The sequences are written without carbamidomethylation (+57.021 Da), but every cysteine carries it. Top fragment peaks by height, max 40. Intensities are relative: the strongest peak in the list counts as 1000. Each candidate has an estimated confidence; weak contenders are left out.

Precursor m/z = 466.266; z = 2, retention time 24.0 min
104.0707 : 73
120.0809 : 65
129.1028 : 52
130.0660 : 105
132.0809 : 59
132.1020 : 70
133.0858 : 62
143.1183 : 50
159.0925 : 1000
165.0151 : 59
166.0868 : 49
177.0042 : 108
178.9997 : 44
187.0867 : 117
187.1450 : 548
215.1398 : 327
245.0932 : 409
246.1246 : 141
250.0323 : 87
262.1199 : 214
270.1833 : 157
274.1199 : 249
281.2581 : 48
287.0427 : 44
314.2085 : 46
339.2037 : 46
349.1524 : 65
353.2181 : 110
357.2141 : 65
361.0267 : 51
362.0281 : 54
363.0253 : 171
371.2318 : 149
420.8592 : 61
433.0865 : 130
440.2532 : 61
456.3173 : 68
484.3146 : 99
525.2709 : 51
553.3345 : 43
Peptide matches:
#1 TLVGIVSWG (confidence 0.99)
Theoretical neutral mass: 930.5175 Da
Precursor neutral mass: 930.517 Da
Cleavage: one end was not made by the enzyme
Peak annotations:
104.0707 : 73 "unassigned"
120.0809 : 65 "unassigned"
129.1028 : 52 "unassigned"
130.0660 : 105 "unassigned"
132.0809 : 59 "unassigned"
132.1020 : 70 "unassigned"
133.0858 : 62 "unassigned"
143.1183 : 50 "unassigned"
159.0925 : 1000 "immonium W"
165.0151 : 59 "unassigned"
166.0868 : 49 "unassigned"
177.0042 : 108 "unassigned"
178.9997 : 44 "unassigned"
187.0867 : 117 "unassigned"
187.1450 : 548 "a2"
215.1398 : 327 "b2"
245.0932 : 409 "unassigned"
246.1246 : 141 "internal SW-CO"
250.0323 : 87 "unassigned"
262.1199 : 214 "y2"
270.1833 : 157 "internal LVG"
274.1199 : 249 "internal SW"
281.2581 : 48 "unassigned"
287.0427 : 44 "unassigned"
314.2085 : 46 "b3"
339.2037 : 46 "unassigned"
349.1524 : 65 "y3"
353.2181 : 110 "b4-H2O"
357.2141 : 65 "internal GIVS"
361.0267 : 51 "unassigned"
362.0281 : 54 "unassigned"
363.0253 : 171 "unassigned"
371.2318 : 149 "b4"
420.8592 : 61 "unassigned"
433.0865 : 130 "unassigned"
440.2532 : 61 "unassigned"
456.3173 : 68 "a5"
484.3146 : 99 "b5"
525.2709 : 51 "unassigned"
553.3345 : 43 "unassigned"

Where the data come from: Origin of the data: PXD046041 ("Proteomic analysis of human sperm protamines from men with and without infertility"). The sample originates from Homo sapiens. Sample details: material: sperm; extract: acid-extracted protamines, gel bands of protamine 1 and 2. Proteins were digested with chymotrypsin. Instrument | Orbitrap Fusion Lumos.